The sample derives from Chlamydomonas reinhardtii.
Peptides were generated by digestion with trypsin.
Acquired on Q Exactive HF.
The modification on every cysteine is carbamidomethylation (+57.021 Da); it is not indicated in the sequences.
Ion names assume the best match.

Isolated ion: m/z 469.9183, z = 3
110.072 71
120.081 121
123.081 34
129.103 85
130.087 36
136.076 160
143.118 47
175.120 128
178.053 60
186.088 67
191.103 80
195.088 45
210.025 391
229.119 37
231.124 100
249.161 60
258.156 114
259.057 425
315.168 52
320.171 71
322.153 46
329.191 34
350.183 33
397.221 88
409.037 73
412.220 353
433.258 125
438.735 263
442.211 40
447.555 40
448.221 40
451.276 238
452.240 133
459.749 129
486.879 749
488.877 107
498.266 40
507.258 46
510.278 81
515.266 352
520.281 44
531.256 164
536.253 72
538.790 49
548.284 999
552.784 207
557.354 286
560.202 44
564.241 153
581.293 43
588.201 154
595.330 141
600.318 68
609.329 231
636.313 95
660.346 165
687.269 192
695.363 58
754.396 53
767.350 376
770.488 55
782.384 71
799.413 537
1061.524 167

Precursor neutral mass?
Neutral mass = 3 × (m/z − 1.00728) = 1406.733 Da.

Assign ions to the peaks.
mz,ion
191.10,y2 +TA
498.27,y5 +HGL
320.17,b2 +RY
433.26,b3 +I
548.28,b4 +D
695.36,b5 +F
782.38,b6 +S
552.78,b9(2+) +KHG
609.33,b10(2+) +L
531.26,b4-NH3
515.27,b8-H2O(2+)
600.32,b10-H2O(2+)
110.07,H immonium
120.08,F immonium
136.08,Y immonium

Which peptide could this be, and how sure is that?
RYIDFSKHGLTA
How sure: secure, 99%

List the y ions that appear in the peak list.
y2 and y5.

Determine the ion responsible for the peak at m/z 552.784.
What appears at m/z 552.784 is b9(2+), namely the first 9 residues (RYIDFSKHG), charge 2+.

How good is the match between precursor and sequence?
A theoretical m/z of 469.9175 puts the error at +1.7 ppm.

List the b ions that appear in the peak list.
b2, b3, b4, b5, b6, b9 and b10.